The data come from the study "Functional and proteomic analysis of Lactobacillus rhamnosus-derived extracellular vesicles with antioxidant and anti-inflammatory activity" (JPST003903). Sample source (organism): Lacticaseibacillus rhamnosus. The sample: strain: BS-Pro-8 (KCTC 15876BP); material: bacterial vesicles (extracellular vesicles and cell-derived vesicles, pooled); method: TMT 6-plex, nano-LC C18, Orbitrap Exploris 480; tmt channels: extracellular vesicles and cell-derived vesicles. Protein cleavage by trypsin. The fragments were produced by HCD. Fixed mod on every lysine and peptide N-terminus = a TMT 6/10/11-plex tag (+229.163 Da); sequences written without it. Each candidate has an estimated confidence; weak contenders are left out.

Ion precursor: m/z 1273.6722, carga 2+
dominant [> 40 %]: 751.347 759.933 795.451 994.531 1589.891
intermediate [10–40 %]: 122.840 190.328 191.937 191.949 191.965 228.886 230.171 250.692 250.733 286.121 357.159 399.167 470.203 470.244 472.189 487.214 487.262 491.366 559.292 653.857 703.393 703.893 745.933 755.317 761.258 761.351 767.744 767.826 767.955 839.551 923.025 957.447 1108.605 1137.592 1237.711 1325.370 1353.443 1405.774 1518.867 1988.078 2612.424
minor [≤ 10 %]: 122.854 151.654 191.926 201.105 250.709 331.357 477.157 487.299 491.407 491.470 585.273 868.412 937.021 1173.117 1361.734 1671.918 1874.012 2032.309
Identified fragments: intact tag 230.171, PMG internal 286.121, PMGA internal 357.159, PWD internal 399.167, APWD internal 470.203, PMGAL internal 470.244, y6 559.292, b4 751.347, b9²⁺ 759.933, b10²⁺ 795.451, b12²⁺ 937.021, y9 957.447, b13²⁺ 994.531, b5 1108.605, b8 1405.774, b9 1518.867, b10 1589.891
Sequence: NEYDKPTVLAPWDPMGALA - fairly high, 90%
PTMs: only the fixed ones
Molecular formula: C111[13C]8H182N24[15N]2O33S
Theoretical neutral mass: 2545.3292 Da
Precursor error: +0.2 ppm
Matched intensity: 50%
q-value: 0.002